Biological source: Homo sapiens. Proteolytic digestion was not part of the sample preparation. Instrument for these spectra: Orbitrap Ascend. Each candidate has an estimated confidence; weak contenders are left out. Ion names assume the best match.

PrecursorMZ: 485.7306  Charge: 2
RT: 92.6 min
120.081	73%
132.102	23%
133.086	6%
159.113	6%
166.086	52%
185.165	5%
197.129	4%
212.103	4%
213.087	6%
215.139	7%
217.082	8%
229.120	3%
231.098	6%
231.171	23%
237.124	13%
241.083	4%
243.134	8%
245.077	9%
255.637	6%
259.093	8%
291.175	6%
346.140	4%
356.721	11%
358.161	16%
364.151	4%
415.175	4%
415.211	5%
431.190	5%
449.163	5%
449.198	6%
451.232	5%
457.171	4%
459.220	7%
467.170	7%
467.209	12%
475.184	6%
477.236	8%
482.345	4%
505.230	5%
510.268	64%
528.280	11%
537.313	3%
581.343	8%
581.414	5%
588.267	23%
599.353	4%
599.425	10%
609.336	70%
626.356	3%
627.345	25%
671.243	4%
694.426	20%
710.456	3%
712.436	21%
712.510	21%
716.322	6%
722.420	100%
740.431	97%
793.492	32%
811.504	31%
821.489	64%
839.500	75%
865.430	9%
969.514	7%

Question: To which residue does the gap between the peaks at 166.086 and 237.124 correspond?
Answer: Gap 71.038: alanine (A), residue mass 71.037.

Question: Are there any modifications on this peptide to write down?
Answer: No reportable modification.

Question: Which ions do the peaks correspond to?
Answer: 120.081 imm(F) | 166.086 y1 | 215.139 a2 | 237.124 y2 | 243.134 b2 | 358.161 b3 | 477.236 a4 | 505.230 b4 | 588.267 b5-H2O | 716.322 b6-H2O

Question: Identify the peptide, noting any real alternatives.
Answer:
1. IEDFTQAF (confidence 0.99)
Probably co-isolated: EEIRVLVL, 2+, precursor 485.80. Ions: 132.102 y1 | 231.171 y2 | 259.093 b2 | 528.280 b4 | 599.425 y5 | 627.345 b5 | 712.510 y6 | 740.431 b6 | 839.500 b7